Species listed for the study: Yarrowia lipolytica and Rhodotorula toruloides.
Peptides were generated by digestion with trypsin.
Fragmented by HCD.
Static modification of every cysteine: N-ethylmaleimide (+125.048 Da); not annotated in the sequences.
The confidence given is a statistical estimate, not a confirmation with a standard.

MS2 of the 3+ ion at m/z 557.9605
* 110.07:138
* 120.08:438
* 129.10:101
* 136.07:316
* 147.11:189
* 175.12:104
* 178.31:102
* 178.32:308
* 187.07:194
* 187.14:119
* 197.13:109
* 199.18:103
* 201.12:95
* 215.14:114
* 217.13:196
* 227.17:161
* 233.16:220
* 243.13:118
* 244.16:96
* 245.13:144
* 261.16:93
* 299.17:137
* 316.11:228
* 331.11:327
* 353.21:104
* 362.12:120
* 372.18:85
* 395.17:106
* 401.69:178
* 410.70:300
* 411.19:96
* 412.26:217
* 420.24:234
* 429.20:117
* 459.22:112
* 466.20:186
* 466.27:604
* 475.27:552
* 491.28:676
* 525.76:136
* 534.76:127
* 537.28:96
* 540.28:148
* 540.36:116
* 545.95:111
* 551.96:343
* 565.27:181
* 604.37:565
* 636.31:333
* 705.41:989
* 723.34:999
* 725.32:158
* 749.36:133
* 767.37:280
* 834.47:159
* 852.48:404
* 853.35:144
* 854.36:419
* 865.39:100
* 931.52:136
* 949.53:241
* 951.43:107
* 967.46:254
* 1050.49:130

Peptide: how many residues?
It contains 17 residues.

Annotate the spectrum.
m/z 147.11: y1
m/z 420.24: y4
m/z 491.28: y5
m/z 604.37: y6
m/z 705.41: y7
m/z 353.21: y7++
m/z 852.48: y8
m/z 949.53: y9
m/z 475.27: y9++
m/z 395.17: b4
m/z 466.20: b5
m/z 565.27: b6
m/z 636.31: b7
m/z 723.34: b8
m/z 410.70: b9++
m/z 967.46: b10
m/z 534.76: b11++
m/z 129.10: y1-H2O
m/z 834.47: y8-H2O
m/z 931.52: y9-H2O
m/z 466.27: y9-H2O++
m/z 401.69: b9-H2O++
m/z 525.76: b11-H2O++
m/z 537.28: a6
m/z 551.96: precursor-H2O+++
m/z 187.14: internal TL-CO
m/z 197.13: internal TL-H2O
m/z 215.14: internal TL
m/z 217.13: internal PF-CO
m/z 245.13: internal PF
m/z 110.07: H immonium
m/z 120.08: F immonium

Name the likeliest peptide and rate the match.
#1 GAEHAVASPFTLASSVK (99%)

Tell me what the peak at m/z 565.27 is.
m/z 565.27 is identified as b6, representing the first 6 residues (GAEHAV), charge 1+.